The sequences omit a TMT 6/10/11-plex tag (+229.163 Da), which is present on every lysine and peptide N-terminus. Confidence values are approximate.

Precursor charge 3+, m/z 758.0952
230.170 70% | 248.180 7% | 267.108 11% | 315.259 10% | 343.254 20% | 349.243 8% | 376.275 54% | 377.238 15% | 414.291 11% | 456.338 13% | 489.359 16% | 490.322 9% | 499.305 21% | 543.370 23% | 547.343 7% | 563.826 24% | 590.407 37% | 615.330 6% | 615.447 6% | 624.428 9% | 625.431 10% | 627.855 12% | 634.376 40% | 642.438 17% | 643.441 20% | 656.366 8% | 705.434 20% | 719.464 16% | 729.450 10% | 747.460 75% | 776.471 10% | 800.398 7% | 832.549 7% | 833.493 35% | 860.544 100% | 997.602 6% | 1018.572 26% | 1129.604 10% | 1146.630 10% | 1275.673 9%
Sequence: FIGSLLHEQGQGADTIK, 0.99
Modifications: only the fixed ones | Explained intensity: 81% | Cleavages seen: 16 of 16 | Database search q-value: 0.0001 | Protein match: Elongator complex protein 5 (Elp5, Q24050) | Position in protein: 28-44 | Order taken from the database: none
Fragment assignments: 860.544 -> b(6) | 747.460 -> b(5) | 230.170 -> intact tag | 376.275 -> y(1) | 634.376 -> b(4) | 590.407 -> y(3) | 833.493 -> y(6) | 1018.572 -> y(8) | 563.826 -> b(8)++ | 499.305 -> b(7)++ | 705.434 -> y(4) | 489.359 -> y(2) | 719.464 -> a(5) | 377.238 -> b(1) | 627.855 -> b(9)++ | 267.108 -> internal HE | 729.450 -> b(5)-H2O | 776.471 -> y(5) | 1129.604 -> y(9)-NH3 | 1146.630 -> y(9) | 490.322 -> b(2) | 1275.673 -> y(10) | 656.366 -> b(10)++ | 349.243 -> a(1) | 547.343 -> b(3) | 832.549 -> a(6) | 997.602 -> b(7)

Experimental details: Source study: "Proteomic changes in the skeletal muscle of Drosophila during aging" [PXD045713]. Source organism: Drosophila melanogaster. Sample conditions: run type: fraction series; strain: w1118; material: thorax (skeletal muscle), male; mixed conditions: age 1 week and 8 weeks; fraction: 6. The proteins had been digested by trypsin. Recorded with HCD fragmentation (instrument: Orbitrap Fusion).